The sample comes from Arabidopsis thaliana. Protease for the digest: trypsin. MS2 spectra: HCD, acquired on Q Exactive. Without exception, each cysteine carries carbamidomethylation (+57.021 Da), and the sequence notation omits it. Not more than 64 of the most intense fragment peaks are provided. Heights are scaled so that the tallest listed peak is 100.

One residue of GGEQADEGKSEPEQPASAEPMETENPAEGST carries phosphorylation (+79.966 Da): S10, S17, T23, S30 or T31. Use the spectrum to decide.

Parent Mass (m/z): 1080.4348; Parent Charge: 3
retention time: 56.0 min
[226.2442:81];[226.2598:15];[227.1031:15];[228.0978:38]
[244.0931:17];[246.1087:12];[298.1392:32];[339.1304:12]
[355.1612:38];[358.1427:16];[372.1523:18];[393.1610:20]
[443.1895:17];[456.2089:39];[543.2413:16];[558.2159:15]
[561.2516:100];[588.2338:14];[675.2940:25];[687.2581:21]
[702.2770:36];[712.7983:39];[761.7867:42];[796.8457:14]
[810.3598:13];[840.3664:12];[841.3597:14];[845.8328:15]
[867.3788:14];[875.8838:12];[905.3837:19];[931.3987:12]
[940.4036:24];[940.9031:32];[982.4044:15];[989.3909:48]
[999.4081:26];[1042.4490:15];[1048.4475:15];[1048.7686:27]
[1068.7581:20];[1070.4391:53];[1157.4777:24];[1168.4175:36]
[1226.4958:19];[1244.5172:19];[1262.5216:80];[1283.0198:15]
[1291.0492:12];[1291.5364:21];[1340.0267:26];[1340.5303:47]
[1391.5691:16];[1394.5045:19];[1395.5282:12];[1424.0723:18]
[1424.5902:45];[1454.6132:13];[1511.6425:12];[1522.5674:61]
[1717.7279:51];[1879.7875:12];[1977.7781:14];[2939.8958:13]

Site: S10. Peptide: GGEQADEGKS[Phospho]EPEQPASAEPMETENPAEGST. Looking at b14^2 at 761.7867, b14 at 1522.5674 and y17 at 1717.7279, the match is with S10, not with S17. y12 at 1262.5216, b14 at 1522.5674 and y17 at 1717.7279 can be matched with the modification on S10, but not with it on T23. Take y6 at 561.2516, y12 at 1262.5216 and b14 at 1522.5674: this evidence fits S10 and not S30.

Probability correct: 0.99
Peak assignments: internal-EP (227.1031); b3 (244.0931); y3-H2O (246.1087); internal-AEP (298.1392); internal-PEQ (355.1612); internal-EPM (358.1427); b4 (372.1523); y4 (393.1610); b5 (443.1895); internal-PASAE (456.2089); y6-H2O (543.2413); b6 (558.2159); y6 (561.2516); internal-PMETE (588.2338); y7 (675.2940); b7 (687.2581); internal-PMETEN (702.2770); b14-H3PO4^2 (712.7983); b14^2 (761.7867); b16-H3PO4^2 (796.8457); b17-H3PO4^2 (840.3664); b16^2 (845.8328); b18-H3PO4^2 (875.8838); y9 (905.3837); b19-H3PO4^2 (940.4036); b19-H3PO4^2 13C (940.9031); b19^2 (989.3909); y28^3 (999.4081); b11-H3PO4 (1070.4391); b11 (1168.4175); y12-H2O (1244.5172); y12 (1262.5216); b25-H3PO4^2 (1291.0492); b25^2 (1340.0267); b25^2 13C (1340.5303); y13 (1391.5691); b13 (1394.5045); b27^2 (1424.0723); b14-H3PO4 (1424.5902); b30-H3PO4^2 (1511.6425); b14 (1522.5674); y17 (1717.7279); b19-H3PO4 (1879.7875); b19 (1977.7781)